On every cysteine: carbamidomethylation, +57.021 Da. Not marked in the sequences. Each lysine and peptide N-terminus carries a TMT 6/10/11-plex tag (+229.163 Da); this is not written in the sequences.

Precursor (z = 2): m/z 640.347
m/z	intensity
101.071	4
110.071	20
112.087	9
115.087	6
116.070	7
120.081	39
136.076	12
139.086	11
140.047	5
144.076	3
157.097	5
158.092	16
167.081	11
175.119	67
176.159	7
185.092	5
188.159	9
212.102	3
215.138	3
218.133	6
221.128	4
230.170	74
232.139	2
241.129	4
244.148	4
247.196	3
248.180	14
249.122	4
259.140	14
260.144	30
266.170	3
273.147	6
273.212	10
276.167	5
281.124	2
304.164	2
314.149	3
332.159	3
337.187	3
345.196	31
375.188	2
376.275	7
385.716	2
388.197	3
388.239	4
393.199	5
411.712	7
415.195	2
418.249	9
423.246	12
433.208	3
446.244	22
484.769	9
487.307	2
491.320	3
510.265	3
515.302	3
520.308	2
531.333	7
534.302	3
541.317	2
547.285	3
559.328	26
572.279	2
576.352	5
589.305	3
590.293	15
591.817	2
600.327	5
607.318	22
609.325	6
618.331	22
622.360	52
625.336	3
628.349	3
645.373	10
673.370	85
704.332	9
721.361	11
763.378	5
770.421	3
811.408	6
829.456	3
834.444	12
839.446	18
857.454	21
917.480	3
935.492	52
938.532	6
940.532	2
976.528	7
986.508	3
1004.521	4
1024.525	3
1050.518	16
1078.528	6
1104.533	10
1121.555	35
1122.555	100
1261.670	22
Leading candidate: DTLNPSFTR
Match probability: 0.99
Mods: only the fixed ones | Elemental formula: C53[13C]4H91N14[15N]O18 | Share of listed intensity explained: 54% | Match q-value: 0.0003 | Order taken from the database: none
Peak assignments: b4 673.370 | cleaved tag 230.170 | y1 175.119 | y8 935.492 | immonium F 120.081 | b1 345.196 | b3 559.328 | b2 446.244 | y5 607.318 | b6 857.454 | b6-H2O 839.446 | y1-NH3 158.092 | y5-NH3 590.293 | y2-NH3 259.140 | y7 834.444 | y6 721.361 | internal PS-H2O 167.081 | a4 645.373 | immonium R-NH3 112.087 | a2 418.249 | y6-NH3 704.332 | a3 531.333 | a7 976.528 | internal PS 185.092 | y2 276.167 | internal PS-CO 157.097 | b7 1004.521 | internal FT-CO 221.128 | internal FT 249.122 | internal PSF-H2O 314.149 | a6 829.456 | b5 770.421 | internal PSF 332.159 | y8-H2O 917.480 | internal PSFT 433.208 | y5-H2O 589.305 | internal NP 212.102 | b7-H2O 986.508 | internal TL 215.138 | y4 510.265 | y5^2 304.164 | b3-H2O 541.317

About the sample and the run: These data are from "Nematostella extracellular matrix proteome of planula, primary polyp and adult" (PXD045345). Species of origin: Nematostella vectensis. The sample: material: decellularized mesoglea (extracellular matrix). Digestion of the proteins employed trypsin. Spectrometer: Q Exactive.